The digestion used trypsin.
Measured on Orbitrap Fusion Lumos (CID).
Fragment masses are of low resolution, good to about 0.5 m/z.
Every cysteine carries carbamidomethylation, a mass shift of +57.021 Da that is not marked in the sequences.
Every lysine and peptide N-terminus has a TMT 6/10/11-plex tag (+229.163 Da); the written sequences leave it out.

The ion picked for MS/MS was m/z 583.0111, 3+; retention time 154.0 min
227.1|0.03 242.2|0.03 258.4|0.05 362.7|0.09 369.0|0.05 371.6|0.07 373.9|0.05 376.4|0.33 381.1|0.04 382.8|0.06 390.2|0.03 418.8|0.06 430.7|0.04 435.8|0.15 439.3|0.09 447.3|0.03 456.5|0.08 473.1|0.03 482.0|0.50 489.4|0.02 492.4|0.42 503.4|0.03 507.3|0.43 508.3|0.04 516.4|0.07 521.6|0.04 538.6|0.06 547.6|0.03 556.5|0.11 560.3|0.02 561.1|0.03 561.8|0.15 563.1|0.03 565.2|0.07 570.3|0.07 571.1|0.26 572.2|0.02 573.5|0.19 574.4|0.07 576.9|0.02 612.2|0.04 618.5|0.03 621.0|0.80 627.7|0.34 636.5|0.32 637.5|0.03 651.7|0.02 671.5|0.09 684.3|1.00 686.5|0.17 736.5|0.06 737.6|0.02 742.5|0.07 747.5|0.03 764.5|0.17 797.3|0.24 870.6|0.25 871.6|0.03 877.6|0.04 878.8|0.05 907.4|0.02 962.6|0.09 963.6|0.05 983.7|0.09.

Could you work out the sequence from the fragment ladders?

With a charge of 3+, the precursor at m/z 583.0111 amounts to 1746.011 Da as a neutral molecule.

y series | from C-terminus | start H2O + H+ (19.018):
y1 376.4: +357.4 = K(+229.16)
y2 507.3: +130.9 = M
y3 636.5: +129.2 = E
y4 764.5: +128.0 = Q
y5 877.6: +113.1 = L/I
Step from the last y ion to MH+: 869.4 = a gap of unknown composition

b series, reading in from the N-terminus, initial value a proton (1.007):
b(n) 671.5: +670.5 = a gap of unknown composition
b(n) 742.5: +71.0 = A
b(n) 870.6: +128.1 = Q
b(n) 983.7: +113.1 = L/I

Partial sequence: <670.5>AQLQEMK. L stands for leucine or isoleucine, which have the same mass.

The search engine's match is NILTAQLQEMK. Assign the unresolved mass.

The gap of 670.5 is (+229.16)-NILT, calculated 670.422.
Whole peptide: calculated 1746.012 Da, measured 1746.011.

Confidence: 0.99
Fragment matches: 362.7 b5-H2O(2+), 376.4 y1, 382.8 y4(2+), 435.8 b6(2+), 439.3 y5(2+) or b2-H2O, 489.4 y2-H2O, 492.4 b7(2+), 503.4 y6(2+), 507.3 y2, 508.3 y2 13C, 556.5 b8(2+), 618.5 y3-H2O, 621.0 b9(2+), 636.5 y3, 637.5 y3 13C, 671.5 b4, 686.5 b10(2+), 742.5 b5, 764.5 y4, 870.6 b6, 871.6 b6 13C, 877.6 y5, 983.7 b7